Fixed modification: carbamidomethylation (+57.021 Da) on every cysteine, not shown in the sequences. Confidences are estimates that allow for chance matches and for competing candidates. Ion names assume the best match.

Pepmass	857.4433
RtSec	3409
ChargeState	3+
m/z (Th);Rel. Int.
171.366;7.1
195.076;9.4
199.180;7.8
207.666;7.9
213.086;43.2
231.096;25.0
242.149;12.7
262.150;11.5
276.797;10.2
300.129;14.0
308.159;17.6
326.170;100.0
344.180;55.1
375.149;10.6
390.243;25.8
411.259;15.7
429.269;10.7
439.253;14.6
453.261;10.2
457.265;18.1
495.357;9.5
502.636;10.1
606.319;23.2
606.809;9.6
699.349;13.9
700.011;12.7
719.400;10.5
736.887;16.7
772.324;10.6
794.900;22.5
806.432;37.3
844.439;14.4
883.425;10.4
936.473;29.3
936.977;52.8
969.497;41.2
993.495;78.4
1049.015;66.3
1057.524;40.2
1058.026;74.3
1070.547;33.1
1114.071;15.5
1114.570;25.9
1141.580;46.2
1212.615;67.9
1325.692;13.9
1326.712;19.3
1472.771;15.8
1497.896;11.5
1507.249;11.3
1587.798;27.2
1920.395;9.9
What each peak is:
mz,ion
390.243,y3 +SRK
606.319,y5 +TD
719.400,y6 +I
806.432,y7 +S
969.497,y8 +Y
1070.547,y9 +T
1141.580,y10 +A
1212.615,y11 +A
606.809,y11 2+
1325.692,y12 +I
1472.771,y13 +F
736.887,y13 2+
1587.798,y14 +D
936.473,y17 2+ +GQV
993.495,y18 2+ +N
1057.524,y19 2+ +Q
1114.071,y20 2+ +I
231.096,b2 +ET
344.180,b3 +L
457.265,b4 +I
1049.015,y19-NH3 2+
213.086,b2-H2O
326.170,b3-H2O
439.253,b4-H2O
429.269,a4
242.149,internal IQ
300.129,internal QNG
936.977,y17 2+ 13C
1058.026,y19 2+ 13C
1114.570,y20 2+ 13C
Top hit: ETLIQNGQVDFIAATYSITDSRK (confident)
Monoisotopic mass: 2569.3024 Da; Precursor mass error: +2.2 ppm; Bond coverage: 16 of 22; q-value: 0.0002; Source protein: Glutamate binding protein (MSMEG_2727, A0QVX3); Measured neutral mass: 2569.308 Da; Order taken from the database: E1-T2, G7-V9, T19-D20, S21-K23

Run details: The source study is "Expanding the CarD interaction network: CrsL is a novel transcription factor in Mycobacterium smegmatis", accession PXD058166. Taxon: Mycolicibacterium smegmatis. Anti-FLAG M2 resin immunoprecipitation from lysates, elution with 3x FLAG peptide, tryptic digestion; nanoLC on Acclaim PepMap100 50 cm column coupled to Orbitrap Fusion Lumos, label-free. Sample details: material: cells; genotype: CarD-FLAG; treatment: anhydrotetracycline induction; dose: 1 ng/mL anhydrotetracycline; time: stationary phase (24 h); medium: Middlebrook 7H9 with 0.2% glycerol and 0.05% Tween 80; extract: anti-FLAG immunoprecipitation eluate. The enzyme used for digestion was trypsin. Data were collected with HCD fragmentation on Orbitrap Fusion Lumos.